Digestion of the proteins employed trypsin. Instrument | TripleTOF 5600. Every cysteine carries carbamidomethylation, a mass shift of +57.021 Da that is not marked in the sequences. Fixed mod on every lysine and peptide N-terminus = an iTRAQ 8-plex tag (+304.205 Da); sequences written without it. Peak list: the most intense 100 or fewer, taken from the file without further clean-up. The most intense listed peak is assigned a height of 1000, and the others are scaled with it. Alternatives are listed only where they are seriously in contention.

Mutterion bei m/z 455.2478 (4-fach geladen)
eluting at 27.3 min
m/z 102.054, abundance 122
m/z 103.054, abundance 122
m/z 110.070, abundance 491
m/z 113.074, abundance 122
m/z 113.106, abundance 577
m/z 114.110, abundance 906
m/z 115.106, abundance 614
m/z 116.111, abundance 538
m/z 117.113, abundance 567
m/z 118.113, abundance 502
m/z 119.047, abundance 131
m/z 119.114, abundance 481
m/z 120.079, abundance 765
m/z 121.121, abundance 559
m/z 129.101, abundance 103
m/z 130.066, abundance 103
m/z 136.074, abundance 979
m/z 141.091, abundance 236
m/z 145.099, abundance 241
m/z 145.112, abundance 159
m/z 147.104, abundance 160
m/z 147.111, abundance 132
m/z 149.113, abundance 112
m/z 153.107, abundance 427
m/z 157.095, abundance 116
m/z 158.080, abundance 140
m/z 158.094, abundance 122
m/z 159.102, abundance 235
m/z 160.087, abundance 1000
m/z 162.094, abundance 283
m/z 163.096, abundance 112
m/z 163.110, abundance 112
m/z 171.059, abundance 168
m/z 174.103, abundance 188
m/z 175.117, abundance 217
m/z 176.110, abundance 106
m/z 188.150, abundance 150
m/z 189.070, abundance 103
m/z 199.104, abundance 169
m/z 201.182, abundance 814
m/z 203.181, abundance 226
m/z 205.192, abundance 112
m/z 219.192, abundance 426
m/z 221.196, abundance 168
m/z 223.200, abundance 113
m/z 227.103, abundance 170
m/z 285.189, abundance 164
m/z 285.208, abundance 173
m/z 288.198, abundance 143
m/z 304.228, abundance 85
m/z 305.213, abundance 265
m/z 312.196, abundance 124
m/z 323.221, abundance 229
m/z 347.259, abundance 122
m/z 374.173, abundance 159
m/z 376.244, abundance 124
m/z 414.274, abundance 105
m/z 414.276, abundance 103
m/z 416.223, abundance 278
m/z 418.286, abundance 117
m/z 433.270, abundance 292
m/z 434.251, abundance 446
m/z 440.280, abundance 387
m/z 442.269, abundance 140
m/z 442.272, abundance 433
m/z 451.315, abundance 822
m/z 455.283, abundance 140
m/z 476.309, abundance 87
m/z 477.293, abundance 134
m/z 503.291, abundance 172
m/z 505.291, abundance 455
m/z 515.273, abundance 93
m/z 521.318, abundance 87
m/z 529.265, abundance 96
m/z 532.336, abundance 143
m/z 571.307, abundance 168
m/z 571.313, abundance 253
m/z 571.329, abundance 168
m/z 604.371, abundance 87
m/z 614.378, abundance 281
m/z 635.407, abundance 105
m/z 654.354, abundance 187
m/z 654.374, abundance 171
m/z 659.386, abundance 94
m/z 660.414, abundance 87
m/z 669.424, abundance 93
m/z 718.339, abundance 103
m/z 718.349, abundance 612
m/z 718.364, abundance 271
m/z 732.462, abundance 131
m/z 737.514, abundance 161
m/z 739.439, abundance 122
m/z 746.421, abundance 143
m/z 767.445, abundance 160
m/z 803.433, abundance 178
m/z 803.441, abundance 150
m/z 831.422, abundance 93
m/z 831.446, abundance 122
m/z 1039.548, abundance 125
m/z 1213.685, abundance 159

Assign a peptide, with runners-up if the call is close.
* HEM[+15.9949]LPEFYK, 0.99

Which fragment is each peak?
451.315 y1; 614.378 y2; 442.272 b1; 571.313 b2; 718.349 b3; 831.422 b4; 416.223 b4++; 529.265 b6++; 654.354 b3-CH4SO; 414.276 a1; 803.433 a4; 374.173 internal PEF; 102.054 Imm-E; 110.070 Imm-H; 136.074 Imm-Y; 305.213 whole tag; 113.106 tag reporter; 114.110 tag reporter; 115.106 tag reporter; 116.111 tag reporter; 117.113 tag reporter; 118.113 tag reporter; 119.114 tag reporter; 121.121 tag reporter

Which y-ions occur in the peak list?
y1 and y2.